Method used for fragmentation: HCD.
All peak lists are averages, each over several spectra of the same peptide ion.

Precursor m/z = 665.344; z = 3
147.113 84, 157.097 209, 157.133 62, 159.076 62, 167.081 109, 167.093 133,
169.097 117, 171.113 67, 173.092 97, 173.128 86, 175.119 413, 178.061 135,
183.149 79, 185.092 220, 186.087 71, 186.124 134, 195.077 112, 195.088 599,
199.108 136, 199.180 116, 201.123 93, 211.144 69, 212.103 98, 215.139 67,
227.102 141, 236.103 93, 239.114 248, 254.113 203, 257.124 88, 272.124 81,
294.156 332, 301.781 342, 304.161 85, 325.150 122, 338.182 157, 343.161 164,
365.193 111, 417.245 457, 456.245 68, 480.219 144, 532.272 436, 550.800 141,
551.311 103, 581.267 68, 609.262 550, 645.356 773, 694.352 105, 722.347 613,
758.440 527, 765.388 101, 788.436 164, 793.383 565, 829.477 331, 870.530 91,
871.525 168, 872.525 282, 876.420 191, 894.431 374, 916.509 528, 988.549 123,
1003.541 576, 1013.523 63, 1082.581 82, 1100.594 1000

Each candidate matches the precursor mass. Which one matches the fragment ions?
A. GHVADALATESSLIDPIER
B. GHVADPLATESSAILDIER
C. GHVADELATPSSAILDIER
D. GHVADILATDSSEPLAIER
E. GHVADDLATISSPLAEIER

The answer is C.

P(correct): 0.99
Interpreted peaks: 1100.594 = y(10); 645.356 = y(5); 722.347 = b(7); 195.088 = b(2); 1003.541 = y(9); 793.383 = b(8); 609.262 = b(6); 916.509 = y(8); 758.440 = y(6); 417.245 = y(3); 532.272 = y(4); 175.119 = y(1); 894.431 = b(9); 294.156 = b(3); 829.477 = y(7); 185.092 = int(PS); 157.097 = int(PS-CO); 254.113 = int(PSS-H2O); 876.420 = b(9)-H2O; 343.161 = int(PSSA); 480.219 = b(5); 550.800 = y(10)^2+; 199.108 = int(TP); 167.093 = a(2); 365.193 = b(4); 167.081 = int(PS-H2O); 694.352 = a(7); 551.311 = y(10)^2+ isotope; 765.388 = a(8); 173.092 = int(AT); 304.161 = y(2); 1082.581 = y(10)-H2O; 272.124 = int(PSS); 581.267 = a(6); 456.245 = int(PSSAI); 171.113 = int(VA); 159.076 = int(SA)